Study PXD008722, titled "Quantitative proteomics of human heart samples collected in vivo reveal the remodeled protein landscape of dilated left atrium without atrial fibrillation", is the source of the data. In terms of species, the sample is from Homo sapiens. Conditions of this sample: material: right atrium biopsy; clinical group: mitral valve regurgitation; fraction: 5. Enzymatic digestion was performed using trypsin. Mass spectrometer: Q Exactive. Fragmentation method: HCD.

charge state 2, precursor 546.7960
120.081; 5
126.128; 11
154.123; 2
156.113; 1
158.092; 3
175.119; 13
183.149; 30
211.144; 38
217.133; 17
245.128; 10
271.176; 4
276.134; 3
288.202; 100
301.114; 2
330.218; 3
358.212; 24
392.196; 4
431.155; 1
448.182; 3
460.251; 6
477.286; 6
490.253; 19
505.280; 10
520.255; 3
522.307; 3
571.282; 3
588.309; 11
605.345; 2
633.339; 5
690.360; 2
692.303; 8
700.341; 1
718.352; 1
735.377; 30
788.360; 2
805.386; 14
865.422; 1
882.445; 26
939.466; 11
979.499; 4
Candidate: LPFQGFIDR 60% / LPFQGFDIR 35%
The order of two neighbouring residues is in doubt.
Measured neutral mass: 1091.577 Da
Identified fragments for the leading candidate:
ion	m/z
F immonium	120.081
y1-NH3	158.092
y1	175.119
a2	183.149
b2	211.144
internal-PF-CO	217.133
internal-PF	245.128
internal-FQ	276.134
a3	330.218
b3	358.212
y8++	490.253
b6	690.360
y6-NH3	718.352
y6	735.377
y7-NH3	865.422
y7	882.445
y8	979.499